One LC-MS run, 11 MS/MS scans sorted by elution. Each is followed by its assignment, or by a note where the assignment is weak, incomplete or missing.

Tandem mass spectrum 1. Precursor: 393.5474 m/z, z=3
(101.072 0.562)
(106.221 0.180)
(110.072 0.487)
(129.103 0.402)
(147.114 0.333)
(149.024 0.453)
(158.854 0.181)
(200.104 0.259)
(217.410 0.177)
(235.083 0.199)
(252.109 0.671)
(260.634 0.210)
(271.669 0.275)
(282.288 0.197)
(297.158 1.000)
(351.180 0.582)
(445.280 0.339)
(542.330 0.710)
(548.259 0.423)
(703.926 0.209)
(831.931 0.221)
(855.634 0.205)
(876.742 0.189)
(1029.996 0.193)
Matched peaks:
imm(Q) 101.072
imm(H) 110.072
y1-H2O 129.103
y1 147.114
internal AQ 200.104
b2-NH3 235.083
b2 252.109
y5++ 271.669
internal PAQ 297.158
b3 351.180
y4 445.280
y5 542.330
b6-H2O 548.259
Putative IDs:
* NHVGGTAPAQVK - 90%
Modified residues: none
Precursor error: +0.0 ppm
Observed mass: 1177.620 Da

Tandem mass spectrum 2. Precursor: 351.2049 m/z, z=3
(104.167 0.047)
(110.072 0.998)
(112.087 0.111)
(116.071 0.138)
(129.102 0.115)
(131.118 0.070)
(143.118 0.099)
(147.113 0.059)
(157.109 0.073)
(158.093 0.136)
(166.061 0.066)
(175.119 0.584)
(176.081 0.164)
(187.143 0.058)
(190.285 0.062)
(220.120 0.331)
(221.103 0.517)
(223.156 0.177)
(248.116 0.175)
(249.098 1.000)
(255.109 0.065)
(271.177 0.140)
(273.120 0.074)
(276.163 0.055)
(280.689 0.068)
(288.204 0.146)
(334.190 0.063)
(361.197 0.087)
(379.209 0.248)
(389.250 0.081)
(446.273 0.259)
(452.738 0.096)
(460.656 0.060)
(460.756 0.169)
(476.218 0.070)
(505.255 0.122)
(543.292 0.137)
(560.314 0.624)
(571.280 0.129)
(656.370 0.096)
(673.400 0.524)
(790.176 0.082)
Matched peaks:
imm(H) 110.072
imm(R-NH3) 112.087
y1-H2O 157.109
y1-NH3 158.093
y1 175.119
internal NGT-H2O 255.109
y2-NH3 271.177
internal NGT 273.120
y2 288.204
b3-H2O 361.197
b3 379.209
y3 389.250
y4 446.273
y8-H2O++ 460.756
y5-NH3 543.292
y5 560.314
y6-NH3 656.370
y6 673.400
Putative IDs:
* LQHINGTIR - 99%
Modified residues: none
Precursor error: -0.5 ppm
Observed mass: 1050.593 Da

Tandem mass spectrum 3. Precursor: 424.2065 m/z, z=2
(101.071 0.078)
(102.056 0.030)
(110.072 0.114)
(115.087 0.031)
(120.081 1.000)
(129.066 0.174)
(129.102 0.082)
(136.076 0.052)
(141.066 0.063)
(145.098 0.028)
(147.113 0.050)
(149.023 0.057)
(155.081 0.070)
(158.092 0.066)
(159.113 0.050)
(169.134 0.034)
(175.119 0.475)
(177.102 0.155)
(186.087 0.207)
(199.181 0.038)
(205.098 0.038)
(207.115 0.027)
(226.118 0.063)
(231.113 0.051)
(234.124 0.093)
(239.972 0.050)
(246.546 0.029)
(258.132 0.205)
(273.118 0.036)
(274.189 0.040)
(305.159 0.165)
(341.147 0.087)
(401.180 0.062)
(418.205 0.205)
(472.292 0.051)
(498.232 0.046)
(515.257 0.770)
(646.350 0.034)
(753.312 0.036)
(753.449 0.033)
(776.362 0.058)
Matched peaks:
a2 101.071
imm(F) 120.081
b2 129.066
internal PG 155.081
a3 158.092
y1 175.119
internal GF-CO 177.102
b3 186.087
internal GF 205.098
internal PGA 226.118
y5++ 258.132
y2-NH3 273.118
internal PGAD 341.147
y4-NH3 401.180
y4 418.205
y5-NH3 498.232
y5 515.257
y8 776.362
Putative IDs:
* AGGFPGADR - 99%
Modified residues: none
Precursor error: +0.0 ppm
Observed mass: 846.398 Da

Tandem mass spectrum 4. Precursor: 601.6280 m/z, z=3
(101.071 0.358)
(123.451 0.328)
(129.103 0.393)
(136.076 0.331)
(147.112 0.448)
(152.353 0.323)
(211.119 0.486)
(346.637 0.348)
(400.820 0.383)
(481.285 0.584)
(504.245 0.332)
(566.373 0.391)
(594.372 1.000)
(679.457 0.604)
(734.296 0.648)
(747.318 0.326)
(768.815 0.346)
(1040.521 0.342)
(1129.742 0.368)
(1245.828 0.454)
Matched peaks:
y1-H2O 129.103
y1 147.112
b2-NH3 211.119
b5 481.285
y6 504.245
a6 566.373
b6 594.372
y8 734.296
Putative IDs:
* ARPVGILNM(+15.99)TDDGGGDAK - 90%
Modified residues: oxidation on M9
Precursor error: -0.4 ppm
Observed mass: 1801.862 Da

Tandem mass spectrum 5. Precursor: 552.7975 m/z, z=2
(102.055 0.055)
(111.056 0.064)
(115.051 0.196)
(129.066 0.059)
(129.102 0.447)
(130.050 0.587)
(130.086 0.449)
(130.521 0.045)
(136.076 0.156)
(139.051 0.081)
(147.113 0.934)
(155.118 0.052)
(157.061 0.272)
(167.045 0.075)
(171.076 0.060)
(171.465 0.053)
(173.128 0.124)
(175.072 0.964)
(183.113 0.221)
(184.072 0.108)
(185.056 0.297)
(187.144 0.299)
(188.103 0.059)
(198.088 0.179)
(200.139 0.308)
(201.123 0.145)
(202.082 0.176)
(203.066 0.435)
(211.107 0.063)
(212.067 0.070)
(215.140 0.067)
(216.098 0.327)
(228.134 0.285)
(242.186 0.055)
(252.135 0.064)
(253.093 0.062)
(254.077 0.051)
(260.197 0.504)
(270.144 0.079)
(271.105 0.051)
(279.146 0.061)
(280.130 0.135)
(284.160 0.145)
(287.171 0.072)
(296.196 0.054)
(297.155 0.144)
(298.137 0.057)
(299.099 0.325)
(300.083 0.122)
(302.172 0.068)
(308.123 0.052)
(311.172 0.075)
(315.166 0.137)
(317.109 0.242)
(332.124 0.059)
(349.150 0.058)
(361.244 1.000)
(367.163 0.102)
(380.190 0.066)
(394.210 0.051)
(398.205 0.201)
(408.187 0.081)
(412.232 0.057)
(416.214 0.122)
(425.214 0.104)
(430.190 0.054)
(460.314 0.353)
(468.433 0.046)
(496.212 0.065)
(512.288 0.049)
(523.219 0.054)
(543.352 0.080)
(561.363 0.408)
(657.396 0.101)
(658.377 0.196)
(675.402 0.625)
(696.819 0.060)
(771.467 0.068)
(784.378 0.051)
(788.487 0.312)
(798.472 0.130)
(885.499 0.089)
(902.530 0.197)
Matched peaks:
y1-H2O 129.102
y1-NH3 130.086
y1 147.113
internal LS-CO 173.128
a2 175.072
internal LS-H2O 183.113
internal SN-H2O 184.072
b2-H2O 185.056
internal TI-CO 187.144
internal NI-CO 200.139
internal LS 201.123
internal SN 202.082
b2 203.066
internal TI 215.140
internal NI 228.134
y2-H2O 242.186
y2 260.197
internal LST-H2O 284.160
b3-H2O 299.099
b3-NH3 300.083
internal LST 302.172
b3 317.109
y3 361.244
y5-H2O 543.352
y5 561.363
y7-NH3 771.467
y7 788.487
y8-NH3 885.499
y8 902.530
Putative IDs:
* DSNNILSTIK - 50%
* DSNINLSTIK - 50%
Observed mass: 1103.580 Da

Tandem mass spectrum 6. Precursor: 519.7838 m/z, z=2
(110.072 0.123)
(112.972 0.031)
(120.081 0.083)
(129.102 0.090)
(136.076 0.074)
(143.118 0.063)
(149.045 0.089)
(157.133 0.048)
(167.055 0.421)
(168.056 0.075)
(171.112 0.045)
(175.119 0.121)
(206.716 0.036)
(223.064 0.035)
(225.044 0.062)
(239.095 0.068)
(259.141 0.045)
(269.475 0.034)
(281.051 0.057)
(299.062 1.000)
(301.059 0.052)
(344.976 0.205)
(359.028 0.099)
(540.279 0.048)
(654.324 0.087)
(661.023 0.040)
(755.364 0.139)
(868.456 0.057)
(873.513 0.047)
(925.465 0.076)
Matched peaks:
imm(Y) 136.076
a2 143.118
b2 171.112
y1 175.119
y2-NH3 259.141
y4 540.279
y5 654.324
y6 755.364
y7 868.456
y8 925.465
Putative IDs:
* LGLTNTYTR - 99%
Modified residues: none
Precursor error: +2.4 ppm
Observed mass: 1037.553 Da

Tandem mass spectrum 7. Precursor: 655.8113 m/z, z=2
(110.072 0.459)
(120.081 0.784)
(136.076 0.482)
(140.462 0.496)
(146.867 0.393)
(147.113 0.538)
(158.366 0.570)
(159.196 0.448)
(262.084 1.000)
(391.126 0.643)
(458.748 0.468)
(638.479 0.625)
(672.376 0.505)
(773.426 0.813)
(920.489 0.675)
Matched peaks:
imm(F) 120.081
b2 262.084
b3 391.126
y6 672.376
y7 773.426
y8 920.489
Putative IDs:
* M(+15.99)NEFTLNAQAR - 90%
Modified residues: oxidation on M1
Precursor error: -0.3 ppm
Observed mass: 1309.608 Da

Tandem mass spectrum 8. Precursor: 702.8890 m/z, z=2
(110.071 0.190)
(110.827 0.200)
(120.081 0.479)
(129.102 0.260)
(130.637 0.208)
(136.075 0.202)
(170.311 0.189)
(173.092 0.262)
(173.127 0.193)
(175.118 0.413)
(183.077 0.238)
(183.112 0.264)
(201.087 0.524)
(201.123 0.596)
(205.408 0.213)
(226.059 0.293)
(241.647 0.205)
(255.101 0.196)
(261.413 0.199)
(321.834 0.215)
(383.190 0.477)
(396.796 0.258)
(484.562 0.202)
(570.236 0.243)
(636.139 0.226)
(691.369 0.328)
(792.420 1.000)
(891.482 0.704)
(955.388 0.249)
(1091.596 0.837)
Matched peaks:
a2 173.092
internal IS-CO 173.127
y1 175.118
b2-H2O 183.077
internal IS-H2O 183.112
b2 201.087
internal IS 201.123
b4-H2O 383.190
y7 691.369
y8 792.420
y9 891.482
y11 1091.596
Putative IDs:
* EAISLVTSGSTLAR - 90%
Modified residues: none
Precursor error: +1.0 ppm
Observed mass: 1403.763 Da

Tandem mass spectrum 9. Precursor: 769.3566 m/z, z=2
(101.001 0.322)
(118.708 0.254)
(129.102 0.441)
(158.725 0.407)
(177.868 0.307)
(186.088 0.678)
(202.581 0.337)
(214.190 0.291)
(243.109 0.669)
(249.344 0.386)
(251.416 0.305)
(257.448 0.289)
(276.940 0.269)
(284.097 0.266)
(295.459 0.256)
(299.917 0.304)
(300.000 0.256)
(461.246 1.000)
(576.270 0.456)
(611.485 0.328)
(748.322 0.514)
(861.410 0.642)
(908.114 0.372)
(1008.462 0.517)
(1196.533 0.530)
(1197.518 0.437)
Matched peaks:
b2 186.088
b3 243.109
y5 461.246
y6 576.270
y8 748.322
y9 861.410
y10 1008.462
y12 1196.533
Putative IDs:
* GQGVGMFLGDDGAGTR - 99%
Modified residues: none
Precursor error: -0.3 ppm
Observed mass: 1536.699 Da

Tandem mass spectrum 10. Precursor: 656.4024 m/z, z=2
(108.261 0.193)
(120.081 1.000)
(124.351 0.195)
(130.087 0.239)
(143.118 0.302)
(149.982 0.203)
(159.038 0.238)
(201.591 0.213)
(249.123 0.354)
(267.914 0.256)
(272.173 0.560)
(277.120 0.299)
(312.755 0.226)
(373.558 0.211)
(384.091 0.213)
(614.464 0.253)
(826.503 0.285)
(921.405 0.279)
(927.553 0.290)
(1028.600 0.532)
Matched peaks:
a2 143.118
y2 272.173
y7 826.503
b9 927.553
y9 1028.600
Putative IDs:
* GLLTTTNLLLPR - 90%
Modified residues: none
Precursor error: -1.5 ppm
Observed mass: 1310.790 Da

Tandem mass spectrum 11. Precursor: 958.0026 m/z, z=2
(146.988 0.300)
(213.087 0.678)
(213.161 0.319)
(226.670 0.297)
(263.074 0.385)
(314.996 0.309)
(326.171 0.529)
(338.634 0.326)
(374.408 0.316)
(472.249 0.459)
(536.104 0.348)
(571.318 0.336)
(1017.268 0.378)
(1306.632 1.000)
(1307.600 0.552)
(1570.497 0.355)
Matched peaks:
b2 213.161
internal PDL 326.171
y4 472.249
y5 571.318
y12 1306.632
Putative IDs:
* VIAPDLPGFGFTEVPAER - 60%
Observed mass: 1913.991 Da

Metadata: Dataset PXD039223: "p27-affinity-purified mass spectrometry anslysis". Flag-tagged p27 was expressed in HEK293T cells and immunoprecipitated with anti-Flag antibody to identify p27 post-translational modification sites by mass spectrometry. An IgG immunoprecipitation serves as control. The sample: organism: Homo sapiens; strain: HEK293T; material: cells; genotype: overexpression of Flag-tagged p27 (CDKN1B); treatment: anti-Flag (p27) immunoprecipitation; extract: immunoprecipitate. Protease for the digest: trypsin. Peptides were fragmented with HCD and the spectra were recorded on Q Exactive HF.